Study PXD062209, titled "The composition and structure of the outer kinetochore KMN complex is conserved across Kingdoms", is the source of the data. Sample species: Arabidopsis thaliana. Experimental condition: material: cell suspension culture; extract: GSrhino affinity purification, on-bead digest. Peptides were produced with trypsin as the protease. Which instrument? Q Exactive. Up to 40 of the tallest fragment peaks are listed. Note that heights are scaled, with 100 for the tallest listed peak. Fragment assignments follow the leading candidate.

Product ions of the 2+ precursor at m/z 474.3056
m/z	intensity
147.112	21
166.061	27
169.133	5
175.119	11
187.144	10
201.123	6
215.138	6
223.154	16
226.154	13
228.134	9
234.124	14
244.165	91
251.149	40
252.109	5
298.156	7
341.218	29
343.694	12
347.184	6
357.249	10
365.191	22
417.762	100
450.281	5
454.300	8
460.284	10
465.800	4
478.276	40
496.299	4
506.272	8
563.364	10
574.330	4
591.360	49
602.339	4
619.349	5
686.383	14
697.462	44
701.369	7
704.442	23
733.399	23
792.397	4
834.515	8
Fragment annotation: y1 (147.112) | a2 (223.154) | y2-H2O (226.154) | NL internal (228.134) | y2 (244.165) | b2 (251.149) | HN internal (252.109) | NLL internal (341.218) | b3-H2O (347.184) | y3 (357.249) | b3 (365.191) | y7 2+ (417.762) | a4 (450.281) | NLLL internal (454.300) | b4 (478.276) | a5 (563.364) | b5-NH3 (574.330) | b5 (591.360) | y6 (697.462) | b6 (704.442) | y7 (834.515)
What it could be:
1. IHNLLLPK [99%]
Modified residues: none
Calculated monoisotopic mass: 946.5964 Da
Bond coverage: 7 of 7
Order taken from the database: none